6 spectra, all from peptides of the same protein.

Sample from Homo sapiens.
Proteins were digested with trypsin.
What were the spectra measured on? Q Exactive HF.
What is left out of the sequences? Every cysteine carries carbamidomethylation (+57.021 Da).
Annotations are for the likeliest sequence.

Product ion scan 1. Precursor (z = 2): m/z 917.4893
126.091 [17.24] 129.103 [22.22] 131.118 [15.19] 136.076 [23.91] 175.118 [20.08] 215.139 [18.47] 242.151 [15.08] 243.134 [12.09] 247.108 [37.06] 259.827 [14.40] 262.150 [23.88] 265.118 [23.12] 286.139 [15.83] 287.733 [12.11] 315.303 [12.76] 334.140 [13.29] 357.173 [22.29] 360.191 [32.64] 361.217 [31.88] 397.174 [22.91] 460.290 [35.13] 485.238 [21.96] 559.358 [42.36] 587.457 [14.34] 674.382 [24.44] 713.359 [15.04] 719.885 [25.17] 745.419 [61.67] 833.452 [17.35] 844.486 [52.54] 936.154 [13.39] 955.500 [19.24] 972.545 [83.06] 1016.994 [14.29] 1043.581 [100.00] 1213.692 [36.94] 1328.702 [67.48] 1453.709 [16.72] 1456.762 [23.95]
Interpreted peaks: 175.118 (y(1) +R) | 262.150 (y(2) +S) | 361.217 (y(3) +V) | 460.290 (y(4) +V) | 559.358 (y(5) +V) | 674.382 (y(6) +D) | 745.419 (y(7) +A) | 844.486 (y(8) +V) | 972.545 (y(9) +Q) | 1043.581 (y(10) +A) | 1213.692 (y(11) +K(ac)) | 1328.702 (y(12) +D) | 1456.762 (y(13) +Q) | 265.118 (b(2) +YT) | 719.885 (y(13)-H2O(2+)) | 247.108 (b(2)-H2O) | 360.191 (b(3)-H2O) | 215.139 (int TL) | 242.151 (int LQ) | 286.139 (int DK(ac)) | 357.173 (int LQD) | 485.238 (int QDK(ac)A) | 126.091 (imm(K(ac)-NH3)) | 136.076 (imm(Y))
Call: YTLQDK(ac)AQVADVVVSR (secure, 99%)

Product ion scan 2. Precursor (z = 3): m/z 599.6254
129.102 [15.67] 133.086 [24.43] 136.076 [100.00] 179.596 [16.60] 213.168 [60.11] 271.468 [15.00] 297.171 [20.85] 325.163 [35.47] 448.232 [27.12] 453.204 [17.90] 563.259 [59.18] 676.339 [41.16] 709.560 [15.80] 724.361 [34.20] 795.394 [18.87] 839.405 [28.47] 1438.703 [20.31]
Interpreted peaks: 448.232 (y(3) +CIR) | 563.259 (y(4) +D) | 676.339 (y(5) +I) | 839.405 (y(6) +Y) | 453.204 (b(4)) | 724.361 (b(7) +SLA) | 795.394 (b(8) +A) | 136.076 (imm(Y))
Call: DSIHSLAAYYIDCIR (secure, 99%)

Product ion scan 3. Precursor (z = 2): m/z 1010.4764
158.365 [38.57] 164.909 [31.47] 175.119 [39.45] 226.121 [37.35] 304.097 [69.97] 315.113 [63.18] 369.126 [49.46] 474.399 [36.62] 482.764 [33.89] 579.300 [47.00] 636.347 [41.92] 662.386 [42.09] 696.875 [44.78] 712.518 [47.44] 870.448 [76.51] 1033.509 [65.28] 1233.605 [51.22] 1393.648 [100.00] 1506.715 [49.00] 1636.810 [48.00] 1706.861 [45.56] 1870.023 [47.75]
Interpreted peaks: 175.119 (y(1) +R) | 636.347 (y(5)) | 870.448 (y(7) +YA) | 1033.509 (y(8) +Y) | 1233.605 (y(10) +TV) | 1393.648 (y(11) +C) | 1506.715 (y(12) +L) | 315.113 (b(3) +CPG) | 226.121 (int PGA)
Call: CPGAQLCTVYYASLNFR (secure, 99%)

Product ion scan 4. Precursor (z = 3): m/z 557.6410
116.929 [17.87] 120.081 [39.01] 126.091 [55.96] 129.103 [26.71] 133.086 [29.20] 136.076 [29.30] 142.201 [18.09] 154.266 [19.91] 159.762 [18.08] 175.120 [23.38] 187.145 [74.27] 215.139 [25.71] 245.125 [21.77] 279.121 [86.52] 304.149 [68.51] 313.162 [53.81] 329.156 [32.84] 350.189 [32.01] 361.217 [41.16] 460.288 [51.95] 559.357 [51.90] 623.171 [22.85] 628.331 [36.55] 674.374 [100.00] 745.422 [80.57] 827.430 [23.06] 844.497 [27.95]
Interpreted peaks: 175.120 (y(1) +R) | 361.217 (y(3) +VS) | 460.288 (y(4) +V) | 559.357 (y(5) +V) | 674.374 (y(6) +D) | 745.422 (y(7) +A) | 844.497 (y(8) +V) | 215.139 (b(2) +TL) | 628.331 (b(5) +QDK(ac)) | 350.189 (b(6)(2+) +A) | 827.430 (b(7) +Q) | 245.125 (y(2)-NH3) | 187.145 (a(2)) | 126.091 (imm(K(ac)-NH3))
Call: TLQDK(ac)AQVADVVVSR (secure, 99%)

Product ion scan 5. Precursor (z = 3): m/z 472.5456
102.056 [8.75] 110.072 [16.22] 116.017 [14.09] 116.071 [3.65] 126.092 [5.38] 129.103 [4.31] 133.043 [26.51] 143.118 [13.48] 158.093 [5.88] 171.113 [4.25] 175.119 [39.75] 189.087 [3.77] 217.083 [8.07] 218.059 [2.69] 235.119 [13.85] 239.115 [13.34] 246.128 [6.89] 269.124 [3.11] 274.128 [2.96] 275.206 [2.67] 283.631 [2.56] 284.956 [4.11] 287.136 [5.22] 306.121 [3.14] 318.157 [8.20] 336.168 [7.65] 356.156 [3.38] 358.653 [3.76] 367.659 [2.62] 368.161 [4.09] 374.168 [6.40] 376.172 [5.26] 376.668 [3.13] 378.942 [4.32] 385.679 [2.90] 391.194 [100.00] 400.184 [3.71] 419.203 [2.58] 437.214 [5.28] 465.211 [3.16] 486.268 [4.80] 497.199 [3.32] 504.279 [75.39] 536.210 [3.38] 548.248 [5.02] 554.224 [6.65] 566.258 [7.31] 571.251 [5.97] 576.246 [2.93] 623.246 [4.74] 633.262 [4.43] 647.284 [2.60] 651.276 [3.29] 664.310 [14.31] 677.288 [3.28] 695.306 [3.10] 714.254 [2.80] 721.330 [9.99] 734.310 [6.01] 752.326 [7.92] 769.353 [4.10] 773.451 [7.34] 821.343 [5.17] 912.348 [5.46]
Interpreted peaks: 175.119 (y(1) +R) | 391.194 (y(3) +SE) | 504.279 (y(4) +L) | 664.310 (y(5) +C) | 721.330 (y(6) +G) | 336.168 (b(3) +TPH) | 437.214 (b(4) +T) | 566.258 (b(5) +E) | 283.631 (b(5)(2+)) | 695.306 (b(6) +E) | 752.326 (b(7) +G) | 376.668 (b(7)(2+)) | 912.348 (b(8) +C) | 158.093 (y(1)-NH3) | 287.136 (y(2)-NH3) | 374.168 (y(3)-NH3) | 486.268 (y(4)-H2O) | 647.284 (y(5)-NH3) | 318.157 (b(3)-H2O) | 419.203 (b(4)-H2O) | 548.248 (b(5)-H2O) | 677.288 (b(6)-H2O) | 734.310 (b(7)-H2O) | 367.659 (b(7)-H2O(2+)) | 171.113 (a(2)) | 189.087 (int SE-CO) | 217.083 (int SE) | 218.059 (int GC) | 235.119 (int PH) | 239.115 (int HT) | 465.211 (int PHTE) | 497.199 (int HTEE) | 651.276 (int PHTEEG) | 102.056 (imm(E)) | 110.072 (imm(H)) | 133.043 (imm(C(cam)))
Call: TPHTEEGCLSER (secure, 99%)

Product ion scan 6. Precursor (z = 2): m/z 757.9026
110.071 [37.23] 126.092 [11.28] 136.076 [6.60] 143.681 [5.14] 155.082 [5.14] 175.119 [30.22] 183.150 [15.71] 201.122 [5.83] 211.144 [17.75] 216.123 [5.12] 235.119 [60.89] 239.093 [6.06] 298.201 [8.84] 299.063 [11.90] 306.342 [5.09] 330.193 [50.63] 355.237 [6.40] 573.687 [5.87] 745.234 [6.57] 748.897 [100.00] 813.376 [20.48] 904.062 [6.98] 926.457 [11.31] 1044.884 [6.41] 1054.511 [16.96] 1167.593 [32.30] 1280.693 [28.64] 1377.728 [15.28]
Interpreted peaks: 175.119 (y(1) +R) | 813.376 (y(7)) | 926.457 (y(8) +L) | 1054.511 (y(9) +Q) | 1167.593 (y(10) +L) | 1280.693 (y(11) +L) | 1377.728 (y(12) +P) | 235.119 (b(2) +HP) | 330.193 (b(3)-H2O) | 748.897 (precursor-H2O(2+)) | 183.150 (int PL-CO) | 201.122 (int LS) | 211.144 (int PL) | 355.237 (int LLQ) | 110.071 (imm(H)) | 136.076 (imm(Y))
Call: HPLLQLSYTATDR (secure, 99%)

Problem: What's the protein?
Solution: Fatty acid synthase (FASN, P49327).